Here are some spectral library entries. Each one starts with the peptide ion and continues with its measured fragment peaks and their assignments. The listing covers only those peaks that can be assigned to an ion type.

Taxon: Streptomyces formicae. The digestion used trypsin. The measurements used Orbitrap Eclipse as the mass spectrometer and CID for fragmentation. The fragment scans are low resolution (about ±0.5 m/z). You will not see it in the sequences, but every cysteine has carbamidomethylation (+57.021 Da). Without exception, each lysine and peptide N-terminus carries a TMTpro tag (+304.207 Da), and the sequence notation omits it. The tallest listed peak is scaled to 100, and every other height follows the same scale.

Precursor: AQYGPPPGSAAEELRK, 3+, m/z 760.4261
'360.75','27' [y3^2];
'376.23','42' [b1];
'451.34','30' [y1];
'504.31','51' [b2];
'590.39','16' [y2-17];
'604.33','8' [y8^2];
'667.35','54' [b3];
'668.29','11' [b3 iso1];
'681.35','10' [y10^2];
'724.38','100' [b4];
'725.40','33' [b4 iso1];
'729.79','33' [y11^2];
'778.33','72' [y12^2];
'806.92','95' [y13^2];
'821.45','11' [b5];
'832.49','11' [y4-17];
'888.46','61' [y14^2];
'915.44','83' [b15^2];
'918.51','8' [b6];
'943.89','32' [y15-18^2 or y15-17^2];
'952.44','46' [y15^2];
'1207.71','8' [y8];
'1361.74','12' [y10];
'1362.71','9' [y10 iso1];
'1458.79','18' [y11];
'1459.90','11' [y11 iso1];
'1555.85','16' [y12];
'1559.63','13' [b13]
Confidence in the match: confident, 99%